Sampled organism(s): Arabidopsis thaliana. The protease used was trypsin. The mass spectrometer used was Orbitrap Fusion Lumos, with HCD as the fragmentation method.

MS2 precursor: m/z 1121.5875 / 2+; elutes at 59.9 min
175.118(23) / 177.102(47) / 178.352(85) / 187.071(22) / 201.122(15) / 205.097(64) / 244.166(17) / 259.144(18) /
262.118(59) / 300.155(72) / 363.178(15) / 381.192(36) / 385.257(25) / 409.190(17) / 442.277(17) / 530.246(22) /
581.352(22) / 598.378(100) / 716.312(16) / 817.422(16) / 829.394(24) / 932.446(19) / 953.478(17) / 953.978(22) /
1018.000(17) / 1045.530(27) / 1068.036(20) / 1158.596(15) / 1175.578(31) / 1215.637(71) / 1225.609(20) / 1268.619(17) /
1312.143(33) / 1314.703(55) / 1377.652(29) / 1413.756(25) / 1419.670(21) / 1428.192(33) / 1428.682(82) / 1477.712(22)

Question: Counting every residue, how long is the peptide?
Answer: It has 21 residues.

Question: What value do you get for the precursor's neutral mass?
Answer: Taking the proton mass 1.00728 off the m/z and then multiplying by 2 gives 2241.160 Da.

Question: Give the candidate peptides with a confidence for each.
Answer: GELVSDDLVVGIIDEAMNKPK
Assignment confidence: 99%
Alternatives: -

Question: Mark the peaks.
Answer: b2 at 187.07 | y2 at 244.17 | b3 at 300.16 | b7 at 716.31 | y7 at 817.42 | b8 at 829.39 | y8 at 932.45 | y9 at 1045.53 | y11 at 1215.64 | y12 at 1314.70 | y13 at 1413.76

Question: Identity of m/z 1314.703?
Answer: At m/z 1314.703 the ion is y12, which denotes the last 12 residues (VGIIDEAMNKPK), charge 1+.

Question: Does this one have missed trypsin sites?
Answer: No site was missed.